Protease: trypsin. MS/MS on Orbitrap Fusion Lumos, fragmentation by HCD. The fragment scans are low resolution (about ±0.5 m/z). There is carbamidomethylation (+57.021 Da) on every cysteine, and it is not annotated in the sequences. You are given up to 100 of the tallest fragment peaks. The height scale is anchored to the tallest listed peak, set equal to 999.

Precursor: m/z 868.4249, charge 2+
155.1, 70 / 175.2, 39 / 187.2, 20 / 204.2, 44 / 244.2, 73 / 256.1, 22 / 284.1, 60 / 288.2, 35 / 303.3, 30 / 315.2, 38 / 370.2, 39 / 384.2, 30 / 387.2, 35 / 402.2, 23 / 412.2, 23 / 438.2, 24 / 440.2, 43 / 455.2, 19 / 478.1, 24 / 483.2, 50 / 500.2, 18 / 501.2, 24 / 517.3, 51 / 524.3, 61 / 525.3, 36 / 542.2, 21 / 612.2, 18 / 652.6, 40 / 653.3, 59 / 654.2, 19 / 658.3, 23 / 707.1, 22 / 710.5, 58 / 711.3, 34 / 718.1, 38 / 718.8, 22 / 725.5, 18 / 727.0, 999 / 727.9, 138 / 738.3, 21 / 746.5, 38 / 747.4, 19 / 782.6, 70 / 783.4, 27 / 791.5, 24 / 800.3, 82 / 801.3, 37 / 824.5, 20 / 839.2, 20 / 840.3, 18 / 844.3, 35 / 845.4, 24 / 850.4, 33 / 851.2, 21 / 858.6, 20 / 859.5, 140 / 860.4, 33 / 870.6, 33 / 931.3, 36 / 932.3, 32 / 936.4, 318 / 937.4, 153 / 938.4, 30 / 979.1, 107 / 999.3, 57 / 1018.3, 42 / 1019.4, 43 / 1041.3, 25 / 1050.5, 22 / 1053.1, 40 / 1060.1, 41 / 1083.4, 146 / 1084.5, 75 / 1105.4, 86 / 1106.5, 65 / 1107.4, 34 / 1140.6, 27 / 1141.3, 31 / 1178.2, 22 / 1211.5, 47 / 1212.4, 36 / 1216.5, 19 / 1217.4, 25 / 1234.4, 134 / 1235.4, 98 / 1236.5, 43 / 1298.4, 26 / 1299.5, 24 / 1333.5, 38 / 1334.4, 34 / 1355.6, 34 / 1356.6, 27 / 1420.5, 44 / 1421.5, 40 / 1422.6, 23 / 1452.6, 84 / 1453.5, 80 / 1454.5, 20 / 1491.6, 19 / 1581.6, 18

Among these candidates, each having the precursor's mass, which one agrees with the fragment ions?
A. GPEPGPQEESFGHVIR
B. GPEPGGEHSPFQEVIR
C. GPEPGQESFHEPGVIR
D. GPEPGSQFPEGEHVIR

(D)

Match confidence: confident
Explained peaks:
727.0	y13 2+
936.4	y8
937.4	y8 iso1
1083.4	y9 or b11
859.5	precursor-H2O 2+
1452.6	y13
800.3	b8
1453.5	y13 iso1
155.1	b2
524.3	y4
284.1	b3
710.5	y6
1211.5	y10
175.2	y1
370.2	y3-NH3
801.3	b8 iso1
288.2	y2
387.2	y3
1355.6	y12
1356.6	y12 iso1
438.2	b5
256.1	a3
839.2	y7